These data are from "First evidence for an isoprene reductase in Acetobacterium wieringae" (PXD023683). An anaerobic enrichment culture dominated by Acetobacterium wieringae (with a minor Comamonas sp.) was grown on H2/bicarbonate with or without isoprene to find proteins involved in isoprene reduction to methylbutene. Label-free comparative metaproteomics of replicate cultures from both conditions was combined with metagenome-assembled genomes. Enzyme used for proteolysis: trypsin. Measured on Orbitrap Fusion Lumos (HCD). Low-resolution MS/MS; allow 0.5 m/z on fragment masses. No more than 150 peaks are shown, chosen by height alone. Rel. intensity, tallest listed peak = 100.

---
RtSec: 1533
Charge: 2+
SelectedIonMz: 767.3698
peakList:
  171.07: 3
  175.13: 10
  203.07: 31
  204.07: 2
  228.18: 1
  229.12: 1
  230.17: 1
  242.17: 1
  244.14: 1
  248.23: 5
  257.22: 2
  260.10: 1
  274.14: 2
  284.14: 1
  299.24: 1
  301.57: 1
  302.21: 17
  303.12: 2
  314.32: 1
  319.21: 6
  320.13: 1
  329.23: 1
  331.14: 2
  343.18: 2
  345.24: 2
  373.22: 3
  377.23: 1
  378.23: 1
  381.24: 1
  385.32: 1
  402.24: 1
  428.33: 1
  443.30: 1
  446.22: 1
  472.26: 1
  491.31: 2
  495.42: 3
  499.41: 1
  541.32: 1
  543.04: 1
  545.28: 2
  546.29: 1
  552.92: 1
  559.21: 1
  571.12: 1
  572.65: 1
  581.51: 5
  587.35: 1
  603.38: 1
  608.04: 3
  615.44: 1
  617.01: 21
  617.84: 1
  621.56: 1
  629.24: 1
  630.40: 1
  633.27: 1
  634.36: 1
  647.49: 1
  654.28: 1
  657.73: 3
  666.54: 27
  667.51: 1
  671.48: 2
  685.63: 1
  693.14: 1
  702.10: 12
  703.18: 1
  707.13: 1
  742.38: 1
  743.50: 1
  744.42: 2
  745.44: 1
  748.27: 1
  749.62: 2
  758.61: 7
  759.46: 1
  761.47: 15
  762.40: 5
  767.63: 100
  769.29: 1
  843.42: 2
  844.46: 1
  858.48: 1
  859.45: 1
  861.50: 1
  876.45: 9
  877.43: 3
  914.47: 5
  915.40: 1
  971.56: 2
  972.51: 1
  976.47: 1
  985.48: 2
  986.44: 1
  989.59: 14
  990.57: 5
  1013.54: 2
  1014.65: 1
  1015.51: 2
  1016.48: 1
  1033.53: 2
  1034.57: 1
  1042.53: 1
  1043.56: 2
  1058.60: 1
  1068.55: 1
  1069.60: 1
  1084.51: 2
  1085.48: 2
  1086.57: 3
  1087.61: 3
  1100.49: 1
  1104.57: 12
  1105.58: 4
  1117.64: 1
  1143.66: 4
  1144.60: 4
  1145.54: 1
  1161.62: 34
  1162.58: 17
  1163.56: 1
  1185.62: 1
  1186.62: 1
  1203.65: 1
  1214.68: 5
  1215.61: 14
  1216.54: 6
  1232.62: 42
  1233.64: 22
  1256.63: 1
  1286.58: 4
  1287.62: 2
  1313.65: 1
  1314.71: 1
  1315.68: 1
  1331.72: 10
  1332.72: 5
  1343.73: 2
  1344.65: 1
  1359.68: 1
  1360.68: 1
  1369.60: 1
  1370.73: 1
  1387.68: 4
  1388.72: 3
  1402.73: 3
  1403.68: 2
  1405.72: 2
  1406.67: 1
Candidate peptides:
#1 MAVAGDLDNRGDATK: 99%
Molecular formula: C61H104N20O24S
Explained intensity: 67%
Backbone bonds with an ion: 13 of 14
Observed mass: 1532.725 Da
Order not shown by the fragments: G11-D12
What each peak is:
ion	m/z
y12	1232.62
y11	1161.62
b2	203.07
y13²⁺	666.54
y12 M+1	1233.64
y12²⁺	617.01
y11 M+1	1162.58
b3	302.21
y7	761.47
y9	989.59
b12	1215.61
y14²⁺	702.10
y10	1104.57
a2	175.13
y13	1331.72
y8	876.45
precursor-H2O²⁺	758.61
b12 M+1	1216.54
y3	319.21
y11²⁺	581.51
y13 M+1	1332.72
y9 M+1	990.57
y12-H2O	1214.68
y2	248.23
y7 M+1	762.40
y10 M+1	1105.58
y11-NH3	1144.60
b13	1286.58
b14	1387.68
y11-H2O	1143.66
y10-H2O	1086.57
b14 M+1	1388.72
b4	373.22
y8 M+1	877.43
y14	1402.73
y5	491.31
b13 M+1	1287.62
a3	274.14
b6	545.28
y14 M+1	1403.68
y7-NH3	744.42
y9-H2O	971.56
a10	1015.51
a4	345.24
b10	1043.56
a14	1359.68
y13-NH3	1314.71
y7-H2O	743.50
y8-H2O	858.48
y6	647.49
a5	402.24
y13-H2O	1313.65
b14-H2O	1369.60
y11-NH3 M+1	1145.54
y7-NH3 M+1	745.44
b14-H2O M+1	1370.73
b6 M+1	546.29
y13-NH3 M+1	1315.68